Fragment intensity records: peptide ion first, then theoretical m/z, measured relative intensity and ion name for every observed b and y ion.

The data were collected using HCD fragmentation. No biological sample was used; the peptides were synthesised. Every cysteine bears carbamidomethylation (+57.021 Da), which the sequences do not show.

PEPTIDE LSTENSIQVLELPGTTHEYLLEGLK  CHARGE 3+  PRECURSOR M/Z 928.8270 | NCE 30
147.113 110 y1
201.123 147 b2
260.197 26 y2
317.218 158 y3
431.214 57 b4
446.261 90 y4
545.257 67 b5
559.345 74 y5
632.289 60 b6
652.348 67 y11^2
672.429 65 y6
729.385 999 y13^2
745.373 25 b7
785.927 226 y14^2
835.492 95 y7
850.449 150 y15^2
873.431 23 b8
906.991 258 y16^2
956.525 125 y17^2
964.535 87 y8
972.500 29 b9
1020.554 102 y18^2
1077.096 53 y19^2
1101.594 115 y9
1202.642 84 y10
1303.689 21 y11
1360.711 70 y12
1457.763 724 y13

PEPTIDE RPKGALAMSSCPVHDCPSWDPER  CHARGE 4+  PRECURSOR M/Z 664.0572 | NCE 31
175.119 121 y1
347.722 100 b7^2
401.214 999 y3
443.706 120 y7^2
456.758 84 b9^2
498.255 45 b14^3
500.274 58 b10^2
516.241 96 y4
536.598 133 b15^3
580.289 133 b11^2
589.941 169 b16^3
649.765 102 y10^2
651.303 91 b18^3
678.350 71 b13^2
694.436 94 b7
702.321 206 y5
747.825 235 y12^2
751.671 118 b20^3
789.353 101 y6
804.393 68 b15^2
827.840 96 y13^2
871.357 187 y14^2
884.408 59 b16^2
886.405 268 y7
980.393 86 y16^2
1046.436 95 y8
1161.463 105 y9
1298.522 63 y10

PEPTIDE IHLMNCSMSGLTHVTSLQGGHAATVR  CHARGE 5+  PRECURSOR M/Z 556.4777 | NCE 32
175.119 179 y1
251.150 329 b2
274.187 28 y2
305.163 140 b5^2
327.688 173 y6^2
356.198 42 y7^2
364.234 287 b3
375.235 36 y3
384.709 106 y8^2
385.178 62 b6^2
428.694 25 b7^2
446.272 196 y4
448.738 64 y9^2
478.592 209 y14^3
495.275 153 b4
505.281 98 y10^2
512.274 194 y15^3
517.309 293 y5
548.797 119 y11^2
549.969 66 y16^3
568.976 347 y17^3
597.987 999 y18^3
599.320 391 y12^2
609.318 223 b5
641.667 401 y19^3
648.855 256 y13^2
654.368 110 y6
670.678 157 y20^3
711.390 105 y7
717.384 258 y14^2
767.908 131 y15^2
768.411 498 y8
852.961 32 y17^2
856.380 99 b7
896.470 214 y9
896.477 214 y18^2
1005.513 17 y20^2
1009.554 46 y10
1096.586 50 y11
1197.633 73 y12

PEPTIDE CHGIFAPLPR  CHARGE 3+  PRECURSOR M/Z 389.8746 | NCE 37
136.589 6 y2^2
175.119 476 y1
241.658 116 y4^2
272.172 856 y2
298.097 606 b2
355.118 831 b3
385.256 247 y3
468.202 316 b4
482.309 999 y4
553.346 78 y5
615.271 109 b5
686.308 50 b6

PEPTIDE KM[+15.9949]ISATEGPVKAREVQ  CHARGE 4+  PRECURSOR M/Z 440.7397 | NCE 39
147.076 621 y1
195.114 158 b3^2
238.631 58 b4^2
246.145 73 y2
266.148 62 y4^2
276.138 211 b2
301.666 89 y5^2
365.714 152 y6^2
389.222 235 b3
415.248 56 y7^2
463.775 248 y8^2
476.254 277 b4
492.285 589 y9^2
531.289 181 y4
547.291 333 b5
556.807 156 y10^2
602.326 924 y5
607.330 109 y11^2
642.849 32 y12^2
648.339 36 b6
730.421 999 y6
829.489 310 y7
926.542 94 y8
983.563 134 y9